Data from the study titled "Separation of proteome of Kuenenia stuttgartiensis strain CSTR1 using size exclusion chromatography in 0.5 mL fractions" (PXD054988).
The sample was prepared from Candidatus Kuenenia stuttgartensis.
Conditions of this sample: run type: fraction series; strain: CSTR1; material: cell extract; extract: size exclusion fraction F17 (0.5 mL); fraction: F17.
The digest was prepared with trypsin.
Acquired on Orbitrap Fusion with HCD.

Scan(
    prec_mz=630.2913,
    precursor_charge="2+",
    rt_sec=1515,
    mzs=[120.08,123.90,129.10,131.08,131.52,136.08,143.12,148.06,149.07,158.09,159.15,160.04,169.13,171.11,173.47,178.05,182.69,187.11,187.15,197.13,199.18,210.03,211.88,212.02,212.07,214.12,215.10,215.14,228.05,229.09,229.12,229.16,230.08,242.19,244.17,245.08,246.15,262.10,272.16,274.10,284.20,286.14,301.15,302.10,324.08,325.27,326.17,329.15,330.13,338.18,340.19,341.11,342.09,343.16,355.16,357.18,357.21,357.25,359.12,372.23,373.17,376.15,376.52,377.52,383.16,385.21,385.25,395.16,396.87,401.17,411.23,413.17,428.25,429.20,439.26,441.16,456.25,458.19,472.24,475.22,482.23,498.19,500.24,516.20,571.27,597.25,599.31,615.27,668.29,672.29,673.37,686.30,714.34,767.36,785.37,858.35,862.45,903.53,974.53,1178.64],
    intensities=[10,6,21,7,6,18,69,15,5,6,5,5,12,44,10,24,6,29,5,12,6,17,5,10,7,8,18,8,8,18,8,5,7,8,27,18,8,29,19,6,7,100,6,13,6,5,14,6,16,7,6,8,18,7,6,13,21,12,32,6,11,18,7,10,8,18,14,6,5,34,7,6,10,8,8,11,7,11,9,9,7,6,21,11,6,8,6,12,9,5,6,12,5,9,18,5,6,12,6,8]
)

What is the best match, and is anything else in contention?
#1 GLDVADDVVNNE - 99%

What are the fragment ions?
143.12: a(2) | 148.06: y(1) | 171.11: b(2) | 245.08: y(2)-NH3 | 262.10: y(2) | 286.14: b(3) | 302.10: int. ADD | 330.13: int. DDV | 357.21: a(4) | 359.12: y(3)-NH3 | 376.15: y(3) | 385.21: b(4) | 401.17: int. DVAD | 428.25: a(5) | 429.20: int. DDVV | 456.25: b(5) | 458.19: y(4)-NH3 | 475.22: y(4) | 571.27: b(6) | 668.29: b(7)-H2O | 672.29: y(6)-NH3 | 686.30: b(7) | 767.36: b(8)-H2O | 785.37: b(8) | 858.35: y(8)-NH3

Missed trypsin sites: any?
No.

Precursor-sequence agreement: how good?
Theoretical m/z 630.2911; mass error +0.3 ppm.

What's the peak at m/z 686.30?
Identity of m/z 686.30: b(7) - the first 7 residues (GLDVADD), charge 1+.